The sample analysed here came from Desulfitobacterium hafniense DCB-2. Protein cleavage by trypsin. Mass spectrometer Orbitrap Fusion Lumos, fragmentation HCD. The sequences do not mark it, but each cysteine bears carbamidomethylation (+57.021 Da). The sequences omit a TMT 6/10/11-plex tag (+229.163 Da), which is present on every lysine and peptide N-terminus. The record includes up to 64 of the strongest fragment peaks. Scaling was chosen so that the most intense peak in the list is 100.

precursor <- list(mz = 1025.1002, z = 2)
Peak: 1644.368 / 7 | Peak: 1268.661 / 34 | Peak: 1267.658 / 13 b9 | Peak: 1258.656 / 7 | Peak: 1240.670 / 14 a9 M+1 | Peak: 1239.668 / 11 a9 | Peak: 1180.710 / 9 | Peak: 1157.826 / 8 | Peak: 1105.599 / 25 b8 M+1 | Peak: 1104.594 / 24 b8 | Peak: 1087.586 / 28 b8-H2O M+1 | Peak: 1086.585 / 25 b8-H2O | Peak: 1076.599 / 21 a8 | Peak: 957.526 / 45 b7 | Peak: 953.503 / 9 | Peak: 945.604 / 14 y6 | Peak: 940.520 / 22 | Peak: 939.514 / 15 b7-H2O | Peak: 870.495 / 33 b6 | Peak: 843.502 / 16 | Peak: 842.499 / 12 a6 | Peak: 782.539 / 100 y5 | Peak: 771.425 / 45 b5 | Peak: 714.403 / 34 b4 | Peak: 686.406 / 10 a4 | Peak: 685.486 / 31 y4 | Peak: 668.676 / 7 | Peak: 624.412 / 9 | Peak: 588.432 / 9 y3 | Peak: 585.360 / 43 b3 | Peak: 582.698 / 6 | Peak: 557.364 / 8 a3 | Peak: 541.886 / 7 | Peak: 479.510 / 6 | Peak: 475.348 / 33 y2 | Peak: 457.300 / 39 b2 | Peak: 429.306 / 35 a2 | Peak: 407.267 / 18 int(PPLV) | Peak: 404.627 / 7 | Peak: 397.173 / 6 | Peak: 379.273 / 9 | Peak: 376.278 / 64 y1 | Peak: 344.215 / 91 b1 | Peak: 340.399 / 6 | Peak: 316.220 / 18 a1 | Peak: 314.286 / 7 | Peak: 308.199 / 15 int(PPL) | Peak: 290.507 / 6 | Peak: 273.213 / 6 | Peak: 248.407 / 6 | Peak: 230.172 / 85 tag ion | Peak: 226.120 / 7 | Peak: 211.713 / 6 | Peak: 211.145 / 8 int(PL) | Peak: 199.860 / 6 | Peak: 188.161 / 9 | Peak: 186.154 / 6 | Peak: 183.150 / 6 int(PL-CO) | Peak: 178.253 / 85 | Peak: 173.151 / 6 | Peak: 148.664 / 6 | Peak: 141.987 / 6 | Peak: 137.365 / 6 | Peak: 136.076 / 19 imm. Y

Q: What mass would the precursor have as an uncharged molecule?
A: 2048.186 Da, where the mass equals 2 times (m/z − 1.00728).

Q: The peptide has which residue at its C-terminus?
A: Lysine, K.

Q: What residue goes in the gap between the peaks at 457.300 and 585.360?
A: The gap comes to 128.060. The residue that fits is glutamine (Q), residue mass 128.059.

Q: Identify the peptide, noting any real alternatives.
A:
1. NIQEGVSFYPPLVK 99%

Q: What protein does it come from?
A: Phosphodiester glycosidase domain-containing protein (Dhaf_2779, B8FX84), residues 210 to 223.